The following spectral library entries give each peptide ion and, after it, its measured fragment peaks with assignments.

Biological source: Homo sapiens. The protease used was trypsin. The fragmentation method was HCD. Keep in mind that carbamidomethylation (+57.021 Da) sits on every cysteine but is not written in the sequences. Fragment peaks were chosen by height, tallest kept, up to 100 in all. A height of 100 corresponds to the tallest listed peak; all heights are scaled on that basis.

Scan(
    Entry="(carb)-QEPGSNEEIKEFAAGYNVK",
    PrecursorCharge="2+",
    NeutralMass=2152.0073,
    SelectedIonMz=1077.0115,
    mz=np.array([129.102, 130.086, 136.076, 144.077, 147.113, 172.072, 242.113, 246.181, 256.093, 284.088, 301.114, 335.134, 343.198, 356.156, 360.224, 485.199, 523.285, 580.308, 596.233, 597.213, 614.240, 651.346, 699.326, 722.384, 727.326, 804.376, 855.414, 869.452, 918.441, 926.956, 980.493, 998.493, 1046.985, 1126.588, 1202.573, 1239.675, 1240.660, 1273.605, 1284.611, 1368.722, 1852.895]),
    intensity=np.array([32, 17, 33, 23, 42, 88, 17, 33, 18, 28, 43, 25, 17, 27, 50, 35, 17, 62, 23, 18, 62, 56, 21, 52, 50, 20, 18, 48, 18, 100, 19, 51, 18, 93, 20, 38, 17, 21, 18, 21, 46]),
    ion=["y_1-H2O", "y_1-NH3", "immonium Y", "a_1", "y_1", "b_1", "int PGS", "y_2", "", "b_2-NH3", "b_2", "int GYN", "y_3-NH3", "int PGSN", "y_3", "int PGSNE", "y_4", "y_5", "", "", "int PGSNEE", "y_6", "", "y_7", "", "", "", "y_8", "y_17-NH3++", "y_17++", "", "y_9", "", "y_10", "", "y_11", "", "", "", "y_12", "y_17"]
)
Confidence: 0.99

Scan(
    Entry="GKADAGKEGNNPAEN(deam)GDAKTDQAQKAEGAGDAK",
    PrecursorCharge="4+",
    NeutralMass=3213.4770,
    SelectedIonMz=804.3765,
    mz=np.array([127.039, 129.102, 130.086, 134.045, 138.054, 141.102, 145.049, 147.113, 155.118, 169.097, 186.123, 200.139, 204.087, 205.081, 218.149, 239.150, 240.134, 257.160, 298.139, 354.176, 372.187, 413.165, 443.223, 513.235, 518.256, 521.749, 570.276, 587.296, 587.617, 591.796, 597.280, 605.794, 625.960, 628.343, 629.286, 642.356, 647.299, 670.314, 695.333, 715.873, 718.335, 720.384, 720.628, 725.004, 727.827, 748.135, 748.385, 752.637, 752.889, 758.342, 758.597, 758.847, 763.016, 765.891, 770.396, 770.648, 772.851, 789.099, 791.362, 794.900, 796.118, 799.159, 799.407, 799.869, 800.120, 800.370, 813.849, 820.373, 846.430, 852.410, 857.072, 863.718, 880.922, 883.800, 906.081, 924.759, 926.486, 928.447, 929.431, 929.919, 938.436, 942.761, 948.436, 960.166, 978.425, 981.103, 986.778, 993.952, 999.783, 1002.958, 1003.183, 1003.447, 1005.466, 1010.459, 1021.455, 1023.796, 1025.462, 1038.476, 1042.489, 1087.001]),
    intensity=np.array([12, 100, 7, 8, 5, 7, 9, 14, 6, 9, 51, 6, 6, 12, 67, 12, 5, 13, 6, 4, 19, 5, 9, 5, 12, 14, 9, 14, 9, 6, 8, 22, 5, 5, 4, 8, 7, 16, 6, 5, 18, 6, 8, 33, 12, 8, 5, 20, 17, 6, 5, 7, 5, 4, 23, 31, 4, 10, 5, 19, 6, 7, 9, 6, 29, 37, 7, 4, 8, 5, 4, 4, 24, 4, 4, 8, 7, 5, 5, 4, 32, 5, 12, 11, 4, 5, 10, 11, 16, 29, 13, 31, 5, 24, 11, 5, 6, 10, 15, 20]),
    ion=["", "y_1-H2O", "y_1-NH3", "", "", "", "", "y_1", "", "b_2-NH3", "b_2", "y_2-H2O", "", "", "y_2", "b_3-H2O", "b_3-NH3", "b_3", "int PAE", "b_4-H2O", "b_4", "int PAEN(deam)", "b_5", "b_11-NH3++", "y_6", "b_11++", "b_12++", "y_12++", "y_18+++", "", "b_13-NH3++", "b_13++", "y_19+++", "b_7", "y_7-H2O", "", "y_7", "b_14++", "y_14++", "", "y_8", "", "", "y_22+++", "b_15++", "", "", "", "", "", "", "", "y_23+++", "", "", "", "", "", "", "y_16++", "", "", "", "parent-H2O++++", "parent-NH3++++", "parent-NH3++++ iso1", "b_17++", "", "y_9", "y_17++", "", "", "y_18++", "", "", "y_28+++", "", "b_10", "y_19-H2O++", "y_19-NH3++", "y_19++", "", "y_29+++", "", "", "", "y_30+++", "y_20-H2O++", "b_31+++", "y_20++", "", "", "", "y_31+++", "b_21++", "", "b_11-NH3", "y_21++", "b_11", "y_22++"]
)
Confidence: 0.99

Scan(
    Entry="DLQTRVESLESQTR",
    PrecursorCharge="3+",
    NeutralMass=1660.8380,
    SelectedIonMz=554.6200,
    mz=np.array([101.071, 102.055, 115.086, 120.081, 127.086, 128.070, 129.065, 129.102, 130.086, 136.075, 141.101, 143.117, 147.112, 153.138, 157.133, 159.091, 169.133, 173.128, 175.118, 181.132, 183.112, 185.091, 185.128, 185.164, 186.087, 199.180, 201.123, 203.102, 207.113, 209.128, 213.159, 215.138, 216.097, 218.149, 228.132, 229.118, 234.144, 235.107, 243.109, 243.133, 244.165, 248.159, 259.137, 272.158, 276.166, 280.127, 292.095, 308.196, 342.176, 404.220, 426.709, 454.229, 472.575, 476.868, 478.867, 491.256, 496.255, 497.561, 508.277, 510.257, 541.222, 545.326, 558.272, 592.325, 602.288, 602.816, 614.321, 620.300, 642.318, 644.331, 649.327, 653.339, 681.335, 699.350, 700.350, 708.363, 708.861, 709.847, 717.369, 731.359, 733.376, 743.365, 760.421, 778.907, 779.395, 801.371, 810.379, 820.411, 842.426, 895.445, 900.446, 906.455, 911.451, 923.467, 924.455, 929.462, 957.485, 1011.501, 1104.560, 1714.978]),
    intensity=np.array([11, 7, 3, 11, 2, 2, 2, 9, 9, 8, 3, 2, 13, 17, 29, 3, 4, 44, 6, 12, 3, 3, 21, 9, 2, 4, 100, 19, 11, 27, 4, 7, 6, 3, 2, 14, 2, 4, 3, 6, 3, 2, 2, 2, 3, 3, 2, 4, 2, 3, 2, 2, 3, 4, 6, 29, 3, 2, 2, 2, 2, 2, 2, 3, 3, 4, 9, 27, 5, 2, 2, 40, 17, 2, 6, 14, 22, 2, 78, 2, 7, 3, 3, 3, 3, 17, 19, 13, 2, 4, 20, 2, 6, 16, 7, 12, 7, 3, 3, 2]),
    ion=["immonium Q", "immonium E", "", "", "", "", "", "", "", "", "", "", "", "", "", "", "", "", "y_1", "", "", "", "", "", "", "", "a_2", "", "", "", "", "int LE-CO", "int SQ", "", "", "b_2", "", "", "", "int LE", "", "", "y_2-NH3", "", "y_2", "", "", "", "", "y_3", "", "", "", "", "", "y_4", "", "", "", "", "", "", "", "", "y_5-H2O", "y_10++", "b_5", "y_5", "", "y_11-H2O++", "", "y_11++", "", "", "", "y_12-H2O++", "y_12-NH3++", "", "y_12++", "", "y_6", "", "", "", "", "", "", "y_7", "b_7", "", "", "", "b_8-H2O", "", "", "b_8", "", "", "", ""]
)
Confidence: 0.99

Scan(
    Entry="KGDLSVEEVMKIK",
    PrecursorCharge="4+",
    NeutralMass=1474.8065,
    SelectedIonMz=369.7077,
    mz=np.array([114.091, 129.102, 130.086, 141.102, 147.113, 153.102, 159.113, 168.112, 169.097, 171.112, 183.113, 187.108, 193.623, 195.076, 197.164, 198.123, 199.107, 201.123, 213.086, 219.620, 228.134, 229.118, 231.097, 237.138, 241.081, 242.131, 242.186, 250.645, 255.144, 259.092, 260.143, 260.170, 260.196, 268.977, 269.155, 283.139, 284.122, 285.009, 299.061, 301.150, 303.020, 309.704, 312.154, 340.149, 351.203, 353.144, 355.069, 358.161, 359.211, 365.219, 373.079, 373.224, 386.238, 388.182, 388.290, 395.191, 396.227, 397.206, 414.234, 420.733, 429.740, 438.233, 438.746, 455.259, 465.245, 466.223, 470.267, 472.297, 473.270, 483.255, 488.281, 501.265, 502.261, 519.331, 531.795, 583.325, 593.341, 601.338, 618.399, 694.352, 712.369, 729.437, 730.371, 747.442, 858.479, 876.483]),
    intensity=np.array([1, 26, 6, 3, 10, 2, 16, 2, 1, 1, 2, 3, 2, 3, 3, 2, 2, 15, 3, 3, 3, 13, 7, 2, 4, 3, 3, 1, 7, 7, 10, 2, 11, 5, 3, 7, 6, 48, 3, 25, 2, 4, 2, 6, 1, 3, 100, 5, 2, 6, 5, 5, 6, 2, 11, 2, 3, 3, 25, 2, 35, 1, 7, 3, 2, 1, 2, 4, 4, 13, 6, 12, 3, 18, 2, 2, 1, 2, 16, 1, 4, 3, 4, 17, 3, 12]),
    ion=["", "y_1-H2O", "y_1-NH3", "", "y_1", "", "int SV-CO", "b_2-H2O", "b_2-NH3", "", "int LS-H2O", "int SV", "", "", "", "", "b_4-NH3++", "int LS", "", "", "", "int DL", "int EE-CO", "", "int EE-H2O", "b_5-H2O++", "y_2-H2O", "", "", "int EE", "int MK", "y_4++", "y_2", "", "", "b_3-H2O", "b_3-NH3", "", "", "b_3", "", "y_5++", "", "int VEE-H2O", "", "", "", "int VEE", "int VMK", "y_6-H2O++", "", "int MKI", "a_4", "", "y_3", "", "b_4-H2O", "b_4-NH3", "b_4", "", "y_7-H2O++", "", "y_7++", "", "", "", "", "int VMKI", "a_5", "b_5-H2O", "y_8++", "b_5", "", "y_4", "y_9++", "", "", "", "y_5", "", "", "y_6-H2O", "", "y_6", "y_7-H2O", "y_7"]
)
Confidence: 0.99